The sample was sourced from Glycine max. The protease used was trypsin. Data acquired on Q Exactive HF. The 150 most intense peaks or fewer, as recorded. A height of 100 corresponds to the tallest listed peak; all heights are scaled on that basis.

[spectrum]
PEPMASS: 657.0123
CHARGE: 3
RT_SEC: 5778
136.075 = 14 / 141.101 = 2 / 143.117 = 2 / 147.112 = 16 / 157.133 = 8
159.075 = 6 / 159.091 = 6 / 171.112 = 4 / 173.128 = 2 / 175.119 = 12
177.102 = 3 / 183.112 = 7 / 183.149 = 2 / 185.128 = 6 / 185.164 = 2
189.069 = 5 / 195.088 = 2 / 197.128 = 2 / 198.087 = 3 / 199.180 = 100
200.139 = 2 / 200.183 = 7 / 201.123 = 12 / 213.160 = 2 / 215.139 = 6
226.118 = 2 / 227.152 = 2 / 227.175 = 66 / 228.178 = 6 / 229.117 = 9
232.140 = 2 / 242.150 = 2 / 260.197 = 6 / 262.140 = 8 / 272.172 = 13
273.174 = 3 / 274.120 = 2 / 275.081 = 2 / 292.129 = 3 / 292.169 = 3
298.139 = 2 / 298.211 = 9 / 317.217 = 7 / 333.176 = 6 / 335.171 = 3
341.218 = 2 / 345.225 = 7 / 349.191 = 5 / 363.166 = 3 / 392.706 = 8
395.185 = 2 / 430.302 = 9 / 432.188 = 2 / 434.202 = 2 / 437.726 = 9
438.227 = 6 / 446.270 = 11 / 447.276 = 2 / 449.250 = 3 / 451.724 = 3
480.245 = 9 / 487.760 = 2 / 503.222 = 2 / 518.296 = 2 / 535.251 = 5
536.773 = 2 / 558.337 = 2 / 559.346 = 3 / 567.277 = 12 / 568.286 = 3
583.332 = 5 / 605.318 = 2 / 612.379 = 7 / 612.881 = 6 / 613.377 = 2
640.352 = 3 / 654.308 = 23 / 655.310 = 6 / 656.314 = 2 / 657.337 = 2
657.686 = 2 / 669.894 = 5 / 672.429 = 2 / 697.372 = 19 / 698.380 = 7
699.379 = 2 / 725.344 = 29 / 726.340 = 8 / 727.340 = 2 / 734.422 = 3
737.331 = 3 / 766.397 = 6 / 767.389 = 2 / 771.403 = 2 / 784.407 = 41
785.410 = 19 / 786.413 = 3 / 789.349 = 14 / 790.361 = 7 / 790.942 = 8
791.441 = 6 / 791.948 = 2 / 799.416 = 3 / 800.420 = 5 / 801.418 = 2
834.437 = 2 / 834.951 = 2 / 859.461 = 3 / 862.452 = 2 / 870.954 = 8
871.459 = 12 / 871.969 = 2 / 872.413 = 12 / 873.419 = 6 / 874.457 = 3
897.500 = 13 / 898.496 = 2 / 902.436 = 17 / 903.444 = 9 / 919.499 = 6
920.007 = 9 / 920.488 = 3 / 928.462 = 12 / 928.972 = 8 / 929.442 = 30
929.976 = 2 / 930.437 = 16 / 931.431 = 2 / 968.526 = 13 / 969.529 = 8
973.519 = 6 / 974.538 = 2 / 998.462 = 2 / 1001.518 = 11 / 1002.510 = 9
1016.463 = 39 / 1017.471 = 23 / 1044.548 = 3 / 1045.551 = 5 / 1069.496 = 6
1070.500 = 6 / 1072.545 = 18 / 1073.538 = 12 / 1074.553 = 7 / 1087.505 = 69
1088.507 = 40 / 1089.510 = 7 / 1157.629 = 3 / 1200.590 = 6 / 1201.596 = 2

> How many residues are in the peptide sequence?
19 residues in total.

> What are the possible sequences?
  MGLTDRDIVALSGGHTLGR (prob. 99%)

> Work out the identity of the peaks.
y8	784.407
y7	697.372
y8 13C	785.410
b10	1072.545
b8	902.436
b7	789.349
y10	968.526
y9	897.500
y1	175.119
y4	446.270
b9	1001.518
b8 13C	903.444
y18^2+ 13C	920.007
y10 13C	969.529
y8^2+	392.706
y7 13C	698.380
y3	345.225
a9	973.519
y18^2+	919.499
y8-H2O	766.397
y7^2+	349.191
y5	583.332
b2	189.069
y9^2+	449.250
y6	640.352
b8^2+	451.724
y8 13C2	786.413
a10	1044.548
y5^2+	292.169
y2	232.140
y8-NH3	767.389
y4 13C	447.276
y16^2+	834.437
y9 13C	898.496
b10^2+	536.773
y7 13C2	699.379
b7^2+	395.185
Likely co-fragmented peptide: LDC(cam)NQDNRPLAIELGIK (3+, m/z 657.01): y1 147.112, b2 229.117, y2 260.197, y3 317.217, y4 430.302, y5 559.346, y6 672.429